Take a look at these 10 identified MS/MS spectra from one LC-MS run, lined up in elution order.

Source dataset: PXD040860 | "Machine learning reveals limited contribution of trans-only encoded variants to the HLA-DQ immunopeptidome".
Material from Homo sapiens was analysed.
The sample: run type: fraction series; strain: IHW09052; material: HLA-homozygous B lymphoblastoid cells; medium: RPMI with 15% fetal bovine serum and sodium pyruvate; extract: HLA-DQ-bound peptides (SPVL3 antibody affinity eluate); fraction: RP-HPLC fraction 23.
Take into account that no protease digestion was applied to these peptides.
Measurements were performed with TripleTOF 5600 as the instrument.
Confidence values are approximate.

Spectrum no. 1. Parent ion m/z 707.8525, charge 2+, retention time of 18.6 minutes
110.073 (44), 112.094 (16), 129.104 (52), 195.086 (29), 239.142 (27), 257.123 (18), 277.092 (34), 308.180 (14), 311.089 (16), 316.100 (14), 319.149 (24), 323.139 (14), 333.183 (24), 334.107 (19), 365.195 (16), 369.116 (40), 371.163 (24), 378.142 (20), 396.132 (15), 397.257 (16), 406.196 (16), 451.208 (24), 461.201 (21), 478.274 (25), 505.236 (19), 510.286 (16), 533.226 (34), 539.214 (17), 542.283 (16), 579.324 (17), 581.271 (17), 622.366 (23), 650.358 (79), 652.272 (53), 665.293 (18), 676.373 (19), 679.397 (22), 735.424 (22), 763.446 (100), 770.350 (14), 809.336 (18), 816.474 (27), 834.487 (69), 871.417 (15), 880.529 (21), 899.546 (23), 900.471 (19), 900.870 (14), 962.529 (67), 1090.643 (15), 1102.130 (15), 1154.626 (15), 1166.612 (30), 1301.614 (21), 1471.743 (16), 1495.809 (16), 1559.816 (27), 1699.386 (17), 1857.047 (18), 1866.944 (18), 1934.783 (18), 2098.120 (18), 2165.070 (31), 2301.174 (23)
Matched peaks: 652.27: y6, 195.09: b2, 365.20: b4, 478.27: b5, 579.32: b6, 650.36: b7, 763.45: b8, 834.49: b9, 962.53: b10, 510.29: b11^2+, 1166.61: b12, 816.47: b9-H2O, 622.37: a7, 257.12: int(AQG), 334.11: int(GM(+15.99)E), 110.07: imm(H)
Match: HGGIITAIAQGM(+15.99)ET (prob. 99%)
Modifications: oxidation on M12
Calculated mass: 1413.6922 Da
Explained intensity: 39%
Protein match: Sortilin-related receptor (SORL1, Q92673)

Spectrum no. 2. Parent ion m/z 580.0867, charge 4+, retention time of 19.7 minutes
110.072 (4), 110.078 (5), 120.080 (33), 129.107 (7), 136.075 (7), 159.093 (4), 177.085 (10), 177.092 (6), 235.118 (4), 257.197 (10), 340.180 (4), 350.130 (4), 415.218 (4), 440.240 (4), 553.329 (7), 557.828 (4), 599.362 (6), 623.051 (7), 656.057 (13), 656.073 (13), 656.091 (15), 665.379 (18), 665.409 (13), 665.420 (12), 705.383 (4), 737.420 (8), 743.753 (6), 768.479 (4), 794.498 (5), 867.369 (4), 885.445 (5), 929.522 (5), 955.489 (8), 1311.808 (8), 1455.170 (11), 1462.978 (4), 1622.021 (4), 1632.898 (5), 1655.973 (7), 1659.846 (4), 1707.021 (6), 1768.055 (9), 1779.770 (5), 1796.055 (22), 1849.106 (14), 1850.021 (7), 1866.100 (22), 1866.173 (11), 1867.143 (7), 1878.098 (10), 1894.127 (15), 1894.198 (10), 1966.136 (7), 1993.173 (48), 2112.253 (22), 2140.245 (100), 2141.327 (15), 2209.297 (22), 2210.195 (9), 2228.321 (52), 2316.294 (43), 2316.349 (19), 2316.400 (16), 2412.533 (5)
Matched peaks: 177.09: y2, 1878.10: y16, 794.50: b7, 1796.06: b15, 599.36: b15^3+, 665.41: b17^3+, 2228.32: b19, 120.08: imm(F)
Match: GPRELLKKFRQARSQVVFSA (prob. 90%)
Modifications: none
Calculated mass: 2316.3179 Da
Explained intensity: 19%
Protein match: Procollagen-lysine,2-oxoglutarate 5-dioxygenase 1 (PLOD1, Q02809)

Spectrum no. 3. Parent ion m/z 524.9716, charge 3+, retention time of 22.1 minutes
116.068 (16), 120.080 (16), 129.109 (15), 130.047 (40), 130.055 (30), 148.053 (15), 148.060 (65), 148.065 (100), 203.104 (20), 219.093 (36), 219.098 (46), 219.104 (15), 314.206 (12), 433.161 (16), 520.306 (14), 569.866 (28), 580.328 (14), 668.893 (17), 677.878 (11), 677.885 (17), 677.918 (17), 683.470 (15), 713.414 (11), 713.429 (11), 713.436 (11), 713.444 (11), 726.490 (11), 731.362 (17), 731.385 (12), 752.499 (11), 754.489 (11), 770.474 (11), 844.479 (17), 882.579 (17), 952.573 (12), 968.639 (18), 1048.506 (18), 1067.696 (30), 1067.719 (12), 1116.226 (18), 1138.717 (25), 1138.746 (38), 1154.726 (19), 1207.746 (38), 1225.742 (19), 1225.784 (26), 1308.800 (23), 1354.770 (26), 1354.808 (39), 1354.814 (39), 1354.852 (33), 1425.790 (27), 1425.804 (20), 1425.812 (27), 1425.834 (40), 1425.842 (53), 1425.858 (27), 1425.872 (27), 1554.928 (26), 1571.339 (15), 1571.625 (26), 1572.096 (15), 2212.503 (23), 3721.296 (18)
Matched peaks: 148.06: y1, 219.10: y2, 770.47: b7, 1067.70: b10, 1138.72: b11, 569.87: b11^2+, 1225.74: b12, 1354.81: b13, 677.92: b13^2+, 1425.84: b14, 713.43: b14^2+, 1207.75: b12-H2O, 668.89: b13-H2O^2+, 314.21: int(SLL)
Match: SVRKIVSLLAASEAE (prob. 90%)
Modifications: none
Calculated mass: 1571.8883 Da
Explained intensity: 27%
Protein match: Legumain (LGMN, Q99538)

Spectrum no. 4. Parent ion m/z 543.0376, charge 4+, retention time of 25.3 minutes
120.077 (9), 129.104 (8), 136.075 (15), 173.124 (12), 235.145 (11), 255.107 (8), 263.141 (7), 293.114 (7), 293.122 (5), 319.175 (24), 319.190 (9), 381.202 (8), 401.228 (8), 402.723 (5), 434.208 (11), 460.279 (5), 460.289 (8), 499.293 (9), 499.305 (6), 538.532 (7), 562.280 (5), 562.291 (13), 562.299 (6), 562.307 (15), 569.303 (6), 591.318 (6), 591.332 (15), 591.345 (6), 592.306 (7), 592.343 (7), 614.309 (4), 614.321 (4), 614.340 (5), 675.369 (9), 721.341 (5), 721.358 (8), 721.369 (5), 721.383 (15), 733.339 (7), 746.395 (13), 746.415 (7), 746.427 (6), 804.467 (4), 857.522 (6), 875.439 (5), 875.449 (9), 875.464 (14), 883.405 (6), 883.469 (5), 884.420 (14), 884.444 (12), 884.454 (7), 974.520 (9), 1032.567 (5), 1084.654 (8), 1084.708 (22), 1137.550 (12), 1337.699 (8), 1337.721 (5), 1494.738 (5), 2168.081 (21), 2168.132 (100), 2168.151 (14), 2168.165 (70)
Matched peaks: 319.18: y3, 434.21: y4, 562.29: y5, 675.37: y6, 746.42: y7, 875.46: y8, 974.52: y9, 569.30: y10^2+, 1337.70: y12, 499.29: b4, 614.32: b5, 381.20: b6^2+, 1032.57: b9, 1494.74: b13, 255.11: b2-NH3, 538.53: p-H2O^4+, 136.08: imm(Y)
Match: DRVKDFATVYVEAIKDSGR (prob. 99%)
Modifications: none
Calculated mass: 2168.1226 Da
Explained intensity: 23%
Protein match: Apolipoprotein A-I (APOA1, P15497)

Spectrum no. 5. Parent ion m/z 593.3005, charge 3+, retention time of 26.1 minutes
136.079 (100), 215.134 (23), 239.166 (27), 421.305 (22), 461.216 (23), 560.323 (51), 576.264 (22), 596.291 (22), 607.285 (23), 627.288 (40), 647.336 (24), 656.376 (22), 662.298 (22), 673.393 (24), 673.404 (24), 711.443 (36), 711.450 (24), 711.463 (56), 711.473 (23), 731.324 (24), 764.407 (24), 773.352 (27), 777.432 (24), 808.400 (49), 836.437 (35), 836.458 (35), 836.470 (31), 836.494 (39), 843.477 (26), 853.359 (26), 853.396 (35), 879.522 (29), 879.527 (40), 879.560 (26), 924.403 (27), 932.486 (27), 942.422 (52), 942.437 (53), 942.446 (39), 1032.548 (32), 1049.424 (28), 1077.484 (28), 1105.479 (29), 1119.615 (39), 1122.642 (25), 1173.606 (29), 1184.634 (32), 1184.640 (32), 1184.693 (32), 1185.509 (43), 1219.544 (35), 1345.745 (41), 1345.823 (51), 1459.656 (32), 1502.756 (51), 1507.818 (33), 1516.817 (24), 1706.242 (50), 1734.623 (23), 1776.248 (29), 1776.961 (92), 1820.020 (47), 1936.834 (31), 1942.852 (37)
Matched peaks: 560.32: y5, 673.40: y6, 836.46: y7, 607.29: b5, 942.44: b8, 1105.48: b9, 1502.76: b12, 808.40: b13^2+, 656.38: y6-NH3, 853.40: b7-H2O, 924.40: b8-H2O
Match: ESRSFYTAYLQRLSG (prob. 90%)
Modifications: none
Calculated mass: 1776.8795 Da
Explained intensity: 18%
Protein match: Sulfhydryl oxidase 1 (QSOX1, O00391)

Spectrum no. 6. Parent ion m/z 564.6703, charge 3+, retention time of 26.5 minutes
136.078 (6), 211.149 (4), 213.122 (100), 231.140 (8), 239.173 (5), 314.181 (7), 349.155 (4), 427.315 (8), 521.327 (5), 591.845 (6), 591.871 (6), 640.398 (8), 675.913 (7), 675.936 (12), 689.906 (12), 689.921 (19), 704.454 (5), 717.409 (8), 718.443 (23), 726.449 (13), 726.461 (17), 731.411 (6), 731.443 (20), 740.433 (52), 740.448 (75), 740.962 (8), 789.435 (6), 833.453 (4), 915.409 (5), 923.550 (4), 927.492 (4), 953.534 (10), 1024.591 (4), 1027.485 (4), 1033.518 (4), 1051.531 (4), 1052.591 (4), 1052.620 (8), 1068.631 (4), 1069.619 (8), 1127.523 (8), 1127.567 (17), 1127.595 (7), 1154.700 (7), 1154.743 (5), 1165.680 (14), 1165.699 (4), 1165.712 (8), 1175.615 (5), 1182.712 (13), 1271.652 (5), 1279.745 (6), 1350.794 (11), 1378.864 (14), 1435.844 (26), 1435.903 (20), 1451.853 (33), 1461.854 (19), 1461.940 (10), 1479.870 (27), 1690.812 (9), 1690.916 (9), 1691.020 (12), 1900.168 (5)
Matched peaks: 213.12: y2, 1069.62: b9, 1182.71: b10, 1279.75: b11, 640.40: b11^2+, 689.92: b12^2+, 1479.87: b13, 740.45: b13^2+, 1350.79: y12-NH3, 953.53: b8-NH3, 1052.59: b9-NH3, 1165.68: b10-NH3, 1461.85: b13-H2O, 731.44: b13-H2O^2+
Match: APRQLRTFVLPVTPP (prob. 90%)
Modifications: none
Calculated mass: 1690.9883 Da
Explained intensity: 41%
Protein match: Intercellular adhesion molecule 3 (ICAM3, P32942)

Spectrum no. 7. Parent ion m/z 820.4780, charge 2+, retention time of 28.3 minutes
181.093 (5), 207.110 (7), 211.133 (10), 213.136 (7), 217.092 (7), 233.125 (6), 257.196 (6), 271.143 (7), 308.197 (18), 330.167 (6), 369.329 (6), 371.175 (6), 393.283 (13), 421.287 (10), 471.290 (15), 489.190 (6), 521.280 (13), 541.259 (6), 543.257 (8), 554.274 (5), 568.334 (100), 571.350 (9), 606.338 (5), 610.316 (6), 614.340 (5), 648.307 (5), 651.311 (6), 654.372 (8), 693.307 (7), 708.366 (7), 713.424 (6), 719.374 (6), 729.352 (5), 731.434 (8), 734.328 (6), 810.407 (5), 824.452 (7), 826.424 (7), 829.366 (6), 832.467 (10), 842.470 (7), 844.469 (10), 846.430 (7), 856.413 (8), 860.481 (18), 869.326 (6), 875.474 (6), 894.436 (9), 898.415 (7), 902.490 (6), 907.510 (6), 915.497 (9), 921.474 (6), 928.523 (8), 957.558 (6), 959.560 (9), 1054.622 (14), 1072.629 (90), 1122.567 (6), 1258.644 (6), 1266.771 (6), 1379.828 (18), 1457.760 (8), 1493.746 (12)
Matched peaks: 471.29: y4, 568.33: y5, 731.43: b7, 860.48: b8, 959.56: b9, 1072.63: b10, 1379.83: b13, 713.42: b7-H2O, 842.47: b8-H2O, 1054.62: b10-H2O, 308.20: int(IPP), 330.17: int(TEV), 421.29: int(IPPL)
Match: LVSTTKTEVIPPLIE (prob. 90%)
Modifications: none
Calculated mass: 1638.9444 Da
Explained intensity: 47%
Protein match: Apolipoprotein B-100 (APOB, P04114)

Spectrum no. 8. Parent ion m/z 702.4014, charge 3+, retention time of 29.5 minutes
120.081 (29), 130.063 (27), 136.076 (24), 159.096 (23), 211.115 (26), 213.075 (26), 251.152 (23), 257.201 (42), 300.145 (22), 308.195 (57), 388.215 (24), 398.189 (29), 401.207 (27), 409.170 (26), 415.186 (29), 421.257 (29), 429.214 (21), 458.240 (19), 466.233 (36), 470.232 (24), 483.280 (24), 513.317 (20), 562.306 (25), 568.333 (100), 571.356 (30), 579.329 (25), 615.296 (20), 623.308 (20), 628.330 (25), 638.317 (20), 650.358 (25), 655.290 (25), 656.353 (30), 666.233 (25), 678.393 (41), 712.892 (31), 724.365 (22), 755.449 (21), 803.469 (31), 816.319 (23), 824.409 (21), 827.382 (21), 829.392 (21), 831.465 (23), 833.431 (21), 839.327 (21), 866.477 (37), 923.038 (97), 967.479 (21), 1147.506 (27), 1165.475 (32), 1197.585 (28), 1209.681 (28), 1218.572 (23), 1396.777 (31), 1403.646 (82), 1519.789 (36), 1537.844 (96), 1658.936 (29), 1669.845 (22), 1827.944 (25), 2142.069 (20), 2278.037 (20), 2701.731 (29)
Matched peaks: 568.33: y5, 466.23: b4, 579.33: b5, 678.39: b6, 866.48: b8, 712.89: b13^2+, 1537.84: b14, 923.04: b17^2+, 562.31: b5-NH3, 308.20: int(IPP)
Match: NTLHLVSTTKTEVIPPLIE (prob. 90%)
Modifications: none
Calculated mass: 2104.1780 Da
Explained intensity: 28%
Protein match: Apolipoprotein B-100 (APOB, P04114)

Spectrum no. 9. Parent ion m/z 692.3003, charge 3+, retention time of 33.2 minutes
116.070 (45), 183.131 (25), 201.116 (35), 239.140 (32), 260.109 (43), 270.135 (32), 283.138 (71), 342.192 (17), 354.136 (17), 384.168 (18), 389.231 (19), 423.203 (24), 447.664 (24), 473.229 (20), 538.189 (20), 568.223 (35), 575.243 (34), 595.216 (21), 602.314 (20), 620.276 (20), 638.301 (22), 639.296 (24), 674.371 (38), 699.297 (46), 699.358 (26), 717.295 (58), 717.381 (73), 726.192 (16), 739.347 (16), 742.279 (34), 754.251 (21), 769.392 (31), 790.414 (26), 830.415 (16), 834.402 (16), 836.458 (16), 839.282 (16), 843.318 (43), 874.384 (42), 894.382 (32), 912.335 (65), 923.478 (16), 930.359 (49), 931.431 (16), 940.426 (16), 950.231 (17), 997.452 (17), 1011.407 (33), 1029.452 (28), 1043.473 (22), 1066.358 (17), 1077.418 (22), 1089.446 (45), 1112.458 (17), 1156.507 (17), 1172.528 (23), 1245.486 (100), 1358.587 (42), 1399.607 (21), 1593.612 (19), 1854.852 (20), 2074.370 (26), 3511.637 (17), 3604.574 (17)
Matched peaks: 116.07: y1, 620.28: y6, 830.42: y8, 742.28: b7, 843.32: b8, 930.36: b9, 1245.49: b12, 1358.59: b13, 699.30: y7-H2O, 1029.45: y10-NH3, 912.34: b9-H2O, 1011.41: b10-H2O, 1112.46: b11-H2O
Match: APPEEDCTSVTDLPNAFDGP (prob. 90%)
Modifications: none
Calculated mass: 2073.8837 Da
Explained intensity: 29%
Protein match: CD44 antigen (CD44, P16070)

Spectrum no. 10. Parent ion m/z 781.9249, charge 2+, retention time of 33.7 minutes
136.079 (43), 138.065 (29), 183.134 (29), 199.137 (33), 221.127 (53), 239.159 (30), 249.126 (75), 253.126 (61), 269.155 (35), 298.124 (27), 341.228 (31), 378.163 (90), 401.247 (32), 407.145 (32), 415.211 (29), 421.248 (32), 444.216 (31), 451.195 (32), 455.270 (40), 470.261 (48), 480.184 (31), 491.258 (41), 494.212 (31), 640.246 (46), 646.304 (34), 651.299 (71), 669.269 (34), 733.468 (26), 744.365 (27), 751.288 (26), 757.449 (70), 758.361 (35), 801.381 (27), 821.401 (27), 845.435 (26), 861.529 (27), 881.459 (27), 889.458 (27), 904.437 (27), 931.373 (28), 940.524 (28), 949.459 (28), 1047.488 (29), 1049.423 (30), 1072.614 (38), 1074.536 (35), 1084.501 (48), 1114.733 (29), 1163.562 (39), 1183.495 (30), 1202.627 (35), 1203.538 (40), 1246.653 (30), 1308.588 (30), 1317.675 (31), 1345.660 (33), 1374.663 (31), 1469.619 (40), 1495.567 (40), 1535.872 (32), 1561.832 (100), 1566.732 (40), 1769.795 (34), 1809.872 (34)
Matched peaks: 757.45: y8, 1072.61: y11, 249.13: b2, 378.16: b3, 491.26: b4, 1246.65: b12, 221.13: a2
Match: TFEISDIGAKIAAVQ (prob. 90%)
Modifications: none
Calculated mass: 1561.8352 Da
Explained intensity: 17%
Protein match: Cochlin (COCH, O43405)